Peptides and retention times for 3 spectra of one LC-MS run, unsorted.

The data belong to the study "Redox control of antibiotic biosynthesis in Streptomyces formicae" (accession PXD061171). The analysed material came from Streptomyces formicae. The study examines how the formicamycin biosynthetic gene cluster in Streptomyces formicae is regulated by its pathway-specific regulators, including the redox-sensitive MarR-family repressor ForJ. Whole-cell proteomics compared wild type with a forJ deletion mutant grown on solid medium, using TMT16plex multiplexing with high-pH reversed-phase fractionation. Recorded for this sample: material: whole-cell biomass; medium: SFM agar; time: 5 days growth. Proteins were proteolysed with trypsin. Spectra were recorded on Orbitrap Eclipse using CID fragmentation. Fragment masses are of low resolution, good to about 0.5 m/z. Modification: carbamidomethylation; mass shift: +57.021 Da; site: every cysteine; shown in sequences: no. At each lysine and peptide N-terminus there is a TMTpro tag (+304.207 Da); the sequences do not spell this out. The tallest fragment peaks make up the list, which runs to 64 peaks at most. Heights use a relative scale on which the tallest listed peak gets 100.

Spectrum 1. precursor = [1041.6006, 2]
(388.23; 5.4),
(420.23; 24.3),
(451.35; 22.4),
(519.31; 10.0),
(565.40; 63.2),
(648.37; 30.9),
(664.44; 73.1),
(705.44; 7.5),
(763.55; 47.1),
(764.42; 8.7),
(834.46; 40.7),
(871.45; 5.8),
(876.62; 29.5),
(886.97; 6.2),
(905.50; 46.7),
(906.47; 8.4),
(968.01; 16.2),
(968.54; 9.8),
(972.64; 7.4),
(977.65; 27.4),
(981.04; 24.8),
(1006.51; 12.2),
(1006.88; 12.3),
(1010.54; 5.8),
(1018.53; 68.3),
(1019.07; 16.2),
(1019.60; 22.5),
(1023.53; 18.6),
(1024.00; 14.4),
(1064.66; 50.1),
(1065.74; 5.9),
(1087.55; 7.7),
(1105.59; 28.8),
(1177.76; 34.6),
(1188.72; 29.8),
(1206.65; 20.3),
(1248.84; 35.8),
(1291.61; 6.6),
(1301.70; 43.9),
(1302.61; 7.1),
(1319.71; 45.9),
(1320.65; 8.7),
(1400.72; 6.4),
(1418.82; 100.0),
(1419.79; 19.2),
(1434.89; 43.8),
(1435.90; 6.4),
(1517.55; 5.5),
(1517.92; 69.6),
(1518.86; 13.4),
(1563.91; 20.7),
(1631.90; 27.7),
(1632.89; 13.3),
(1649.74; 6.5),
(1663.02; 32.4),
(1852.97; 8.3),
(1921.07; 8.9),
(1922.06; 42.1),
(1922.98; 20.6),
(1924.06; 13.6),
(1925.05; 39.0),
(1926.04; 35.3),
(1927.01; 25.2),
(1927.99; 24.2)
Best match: DVEGEALSTLVVNK, probability 99%
Ions assigned:
- y(1) +K, 451.35
- y(2) +N, 565.40
- y(3) +V, 664.44
- y(4) +V, 763.55
- y(5) +L, 876.62
- y(6) +T, 977.65
- y(7) +S, 1064.66
- y(8) +L, 1177.76
- y(9) +A, 1248.84
- y(11) +GE, 1434.89
- y(12) +E, 1563.91
- y(13) +V, 1663.02
- b(1) +D, 420.23
- b(2) +V, 519.31
- b(3) +E, 648.37
- b(4) +G, 705.44
- b(5) +E, 834.46
- b(6) +A, 905.50
- b(7) +L, 1018.53
- b(8) +S, 1105.59
- b(9) +T, 1206.65
- b(10) +L, 1319.71
- b(11) +V, 1418.82
- b(12) +V, 1517.92
- b(13) +N, 1631.90
- b(8)-H2O, 1087.55
- b(9)-H2O, 1188.72
- b(10)-H2O, 1301.70
- b(11)-H2O, 1400.72
- a(10), 1291.61
- y(4) isotope, 764.42
- b(6) isotope, 906.47
- y(7) isotope, 1065.74
- b(10)-H2O isotope, 1302.61
- b(10) isotope, 1320.65
- b(11) isotope, 1419.79
- y(11) isotope, 1435.90
- b(12) isotope, 1518.86
- b(13) isotope, 1632.89
Retention time: 82.3 min

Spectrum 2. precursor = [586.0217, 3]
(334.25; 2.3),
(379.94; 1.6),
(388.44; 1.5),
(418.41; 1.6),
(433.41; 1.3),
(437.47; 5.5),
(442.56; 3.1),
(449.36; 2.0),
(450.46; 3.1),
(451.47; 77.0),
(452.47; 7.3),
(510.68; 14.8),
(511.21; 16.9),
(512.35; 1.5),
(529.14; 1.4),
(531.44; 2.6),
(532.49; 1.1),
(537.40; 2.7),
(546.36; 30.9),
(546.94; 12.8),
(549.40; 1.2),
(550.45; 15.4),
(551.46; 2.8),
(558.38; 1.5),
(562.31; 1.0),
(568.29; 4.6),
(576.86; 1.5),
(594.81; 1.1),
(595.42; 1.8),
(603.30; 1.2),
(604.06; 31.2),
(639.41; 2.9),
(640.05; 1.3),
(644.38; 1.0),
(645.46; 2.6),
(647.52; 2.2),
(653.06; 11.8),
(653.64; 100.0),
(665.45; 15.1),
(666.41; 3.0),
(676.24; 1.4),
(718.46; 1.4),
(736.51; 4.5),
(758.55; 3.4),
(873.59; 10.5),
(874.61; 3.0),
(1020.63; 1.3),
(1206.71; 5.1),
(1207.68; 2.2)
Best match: LINLDFADVK, probability 99%
Ions assigned:
- y(1) +K, 451.47
- y(2) +V, 550.45
- y(3) +D, 665.45
- y(4) +A, 736.51
- y(5)++ +F, 442.56
- b(2) +LI, 531.44
- b(3) +N, 645.46
- b(4) +L, 758.55
- b(5) +D, 873.59
- b(5)++, 437.47
- b(6) +F, 1020.63
- b(6)++, 511.21
- b(7)++ +A, 546.36
- b(8) +D, 1206.71
- b(8)++, 604.06
- b(9)++ +V, 653.64
- y(3)-H2O, 647.52
- b(7)-H2O++, 537.40
- y(1) isotope, 452.47
- y(2) isotope, 551.46
- y(3) isotope, 666.41
- b(5) isotope, 874.61
Retention time: 96.0 min

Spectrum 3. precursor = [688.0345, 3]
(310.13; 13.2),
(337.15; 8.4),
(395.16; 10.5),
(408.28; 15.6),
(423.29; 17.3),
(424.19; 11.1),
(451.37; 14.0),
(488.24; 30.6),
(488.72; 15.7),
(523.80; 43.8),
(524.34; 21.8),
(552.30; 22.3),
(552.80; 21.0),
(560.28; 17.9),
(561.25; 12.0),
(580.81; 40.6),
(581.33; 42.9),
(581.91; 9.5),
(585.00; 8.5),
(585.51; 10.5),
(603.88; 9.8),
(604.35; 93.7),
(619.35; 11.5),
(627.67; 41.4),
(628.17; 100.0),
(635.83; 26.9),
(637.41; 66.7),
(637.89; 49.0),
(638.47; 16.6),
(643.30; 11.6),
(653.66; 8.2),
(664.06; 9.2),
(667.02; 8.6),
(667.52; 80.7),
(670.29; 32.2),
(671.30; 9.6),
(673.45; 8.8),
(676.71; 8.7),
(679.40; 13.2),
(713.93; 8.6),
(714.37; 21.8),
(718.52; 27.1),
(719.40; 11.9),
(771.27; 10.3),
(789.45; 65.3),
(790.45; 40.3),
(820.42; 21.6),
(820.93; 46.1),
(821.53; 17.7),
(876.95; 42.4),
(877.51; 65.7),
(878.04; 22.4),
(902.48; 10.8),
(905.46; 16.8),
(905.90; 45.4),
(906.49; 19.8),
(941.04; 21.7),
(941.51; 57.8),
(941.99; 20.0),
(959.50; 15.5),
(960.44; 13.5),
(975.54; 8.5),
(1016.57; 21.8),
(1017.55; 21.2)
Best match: TNVVAGEAGGITQHIGAY, probability 99%
Ions assigned:
- y(3) +GAY, 310.13
- y(4) +I, 423.29
- y(5) +H, 560.28
- y(7) +TQ, 789.45
- y(8) +I, 902.48
- y(9) +G, 959.50
- y(10) +G, 1016.57
- b(3) +TNV, 619.35
- b(4) +V, 718.52
- b(7) +AGE, 975.54
- b(9)++ +AG, 552.30
- b(10)++ +G, 580.81
- b(14)++, 820.93
- b(15)++ +I, 876.95
- b(16)++ +G, 905.90
- b(17)++ +A, 941.51
- y(6)-H2O, 670.29
- y(13)++ or b(11)++, 637.41
- y(6)-H2O isotope, 671.30
- b(4) isotope, 719.40
- y(7) isotope, 790.45
Retention time: 71.7 min